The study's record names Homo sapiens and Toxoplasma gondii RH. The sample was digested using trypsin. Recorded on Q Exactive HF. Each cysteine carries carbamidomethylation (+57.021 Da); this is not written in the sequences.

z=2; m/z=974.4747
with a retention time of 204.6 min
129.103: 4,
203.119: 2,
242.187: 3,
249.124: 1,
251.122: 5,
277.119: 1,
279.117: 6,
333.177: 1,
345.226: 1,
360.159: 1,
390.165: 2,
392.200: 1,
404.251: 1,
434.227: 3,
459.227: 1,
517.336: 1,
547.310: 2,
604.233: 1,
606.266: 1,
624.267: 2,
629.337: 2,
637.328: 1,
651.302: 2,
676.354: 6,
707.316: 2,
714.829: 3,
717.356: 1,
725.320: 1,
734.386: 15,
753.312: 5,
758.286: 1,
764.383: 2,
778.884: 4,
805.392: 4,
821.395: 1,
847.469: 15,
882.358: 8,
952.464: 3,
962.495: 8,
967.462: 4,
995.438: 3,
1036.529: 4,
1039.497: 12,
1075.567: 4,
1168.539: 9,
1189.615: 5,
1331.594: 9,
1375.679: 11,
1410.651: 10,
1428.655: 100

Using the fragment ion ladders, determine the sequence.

The precursor at m/z 974.4747 with charge 2+ has a neutral mass of 1946.935 Da.

Here is the y series, read from the C-terminus and starting from water plus a proton (19.018):
y? 333.177: +314.159 = tentatively K + W, order unknown
y? 434.227: +101.050 = T
y? 547.310: +113.083 = L/I
y? 676.354: +129.044 = E
y? 805.392: +129.038 = E
y? 952.464: +147.072 = F
y? 1039.497: +87.033 = S
y? 1168.539: +129.042 = E
y? 1331.594: +163.055 = Y
y? 1428.655: +97.061 = P
From the last y ion to the whole peptide (MH+): 519.29 = an unread stretch

b ions read from the N-terminal end; the starting point is a proton (1.007):
b2 279.117: +278.110 = tentatively D + Y, or F + M, order unknown
b3 392.200: +113.083 = L/I

Across the two ladders, b 392.200 to the complement of y 1428.655: 128.09 = K

The steps fix <gap 278.110>LKPYESFEELT<gap 314.159>, where a mass stands for residues that they leave open. Read L as L or I.

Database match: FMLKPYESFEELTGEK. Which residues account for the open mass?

278.110 = FM (calculated 278.109)
314.159 = GEK (calculated 314.159)
Peptide mass: 1946.934 Da (calculated).

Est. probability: 0.99
Annotation: y3+ (333.177) | y4+ (434.227) | y5+ (547.310) | y6+ (676.354) | y7+ (805.392) | y8+ (952.464) | y9+ (1039.497) | y10+ (1168.539) | y11+ (1331.594) | y12+ (1428.655) | y12++ (714.829) | y13++ (778.884) | b2+ (279.117) | b3+ (392.200) | y1-H2O+ (129.103) | y12-H2O+ (1410.651) | a2+ (251.122) | internal LK (242.187) | internal FE-CO (249.124) | internal FE (277.119) | internal PYE (390.165) | internal PYESF (624.267) | internal PYESFE (753.312)